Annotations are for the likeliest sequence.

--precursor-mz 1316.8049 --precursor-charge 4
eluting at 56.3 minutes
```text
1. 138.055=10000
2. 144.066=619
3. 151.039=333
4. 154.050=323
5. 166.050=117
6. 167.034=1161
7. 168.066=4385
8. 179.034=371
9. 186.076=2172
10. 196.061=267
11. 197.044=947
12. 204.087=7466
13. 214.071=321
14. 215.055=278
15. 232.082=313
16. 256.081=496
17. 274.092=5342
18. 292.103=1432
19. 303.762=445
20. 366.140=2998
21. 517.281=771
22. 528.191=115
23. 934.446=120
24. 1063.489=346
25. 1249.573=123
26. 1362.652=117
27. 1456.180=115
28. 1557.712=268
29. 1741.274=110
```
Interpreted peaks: {"y4": 517.28, "y7": 934.45, "y8": 1063.49, "y9": 1249.57, "y10": 1362.65, "ox HexNAc fragment": 138.06, "ox HexNAc fragment": 144.07, "ox HexNAc-2H2O": 168.07, "ox HexNAc-H2O": 186.08, "ox HexNAc": 204.09, "ox HexHexNAc": 366.14, "ox Hex2HexNAc": 528.19, "Y0++": 1456.18, "Y1++": 1557.71}
Peptide matches:
- LKESQGVC[Carbamidomethyl]NETMTALWEEC[Carbamidomethyl]KPC[Carbamidomethyl]LK carrying about 2353 Da of N-glycan of unsettled composition (0.90)
Measured neutral mass: 5263.190 Da

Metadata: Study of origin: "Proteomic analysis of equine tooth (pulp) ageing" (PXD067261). Sample origin: Equus caballus. The sample: material: dental pulp of cheek tooth; extract: guanidine hydrochloride extract. The proteins were cleaved with trypsin. MS/MS acquired on Q Exactive HF.